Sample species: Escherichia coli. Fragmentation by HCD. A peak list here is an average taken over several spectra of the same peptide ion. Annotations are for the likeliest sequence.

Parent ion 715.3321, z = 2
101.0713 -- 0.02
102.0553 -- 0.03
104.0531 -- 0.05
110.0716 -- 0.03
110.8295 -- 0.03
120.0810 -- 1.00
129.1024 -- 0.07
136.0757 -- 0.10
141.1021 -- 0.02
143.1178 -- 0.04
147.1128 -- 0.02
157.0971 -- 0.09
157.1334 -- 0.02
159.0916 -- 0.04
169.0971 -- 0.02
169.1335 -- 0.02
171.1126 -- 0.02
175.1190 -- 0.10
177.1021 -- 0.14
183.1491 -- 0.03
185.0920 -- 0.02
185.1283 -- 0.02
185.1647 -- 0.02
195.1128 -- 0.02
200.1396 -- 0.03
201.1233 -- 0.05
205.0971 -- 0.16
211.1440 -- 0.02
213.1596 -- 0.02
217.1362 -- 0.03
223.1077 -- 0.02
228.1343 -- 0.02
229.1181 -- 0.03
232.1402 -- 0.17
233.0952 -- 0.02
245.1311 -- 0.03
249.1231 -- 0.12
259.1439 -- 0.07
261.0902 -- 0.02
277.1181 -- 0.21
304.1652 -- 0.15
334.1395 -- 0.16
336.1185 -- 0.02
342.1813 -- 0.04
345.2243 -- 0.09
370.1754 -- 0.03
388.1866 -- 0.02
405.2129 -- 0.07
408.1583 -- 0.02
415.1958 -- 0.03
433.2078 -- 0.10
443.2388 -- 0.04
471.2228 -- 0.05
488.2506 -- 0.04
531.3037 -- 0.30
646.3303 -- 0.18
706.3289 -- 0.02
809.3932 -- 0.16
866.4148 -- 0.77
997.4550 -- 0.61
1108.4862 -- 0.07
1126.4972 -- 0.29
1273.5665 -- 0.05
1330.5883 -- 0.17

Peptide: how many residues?
It contains 12 residues.

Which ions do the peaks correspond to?
175.1190 y1 +R
232.1402 y2 +G
345.2243 y3 +L
531.3037 y4 +W
646.3303 y5 +D
809.3932 y6 +Y
866.4148 y7 +G
997.4550 y8 +M
1126.4972 y9 +E
1273.5665 y10 +F
1330.5883 y11 +G
157.0971 b2 +VG
304.1652 b3 +F
433.2078 b4 +E
1108.4862 y9-H2O
415.1958 b4-H2O
129.1024 a2
405.2129 a4
706.3289 prec-H2O++
143.1178 int. LG-CO
171.1126 int. LG
177.1021 int. GF-CO
205.0971 int. GF
233.0952 int. EM-CO
249.1231 int. FE-CO
261.0902 int. EM
277.1181 int. FE
334.1395 int. GFE
336.1185 int. GYD
408.1583 int. FEM
102.0553 imm. E
104.0531 imm. M
120.0810 imm. F
136.0757 imm. Y
159.0916 imm. W

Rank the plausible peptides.
VGFEMGYDWLGR - confident, 99%

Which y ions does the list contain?
y1, y2, y3, y4, y5, y6, y7, y8, y9, y10 and y11.

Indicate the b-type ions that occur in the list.
b2, b3 and b4.

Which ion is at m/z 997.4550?
Ion: y8. m/z: 997.4550. Corresponds to the last 8 residues (MGYDWLGR), charge 1+.

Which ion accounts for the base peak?
The ion observed at m/z 120.0810 is imm. F. It represents the immonium ion of phenylalanine.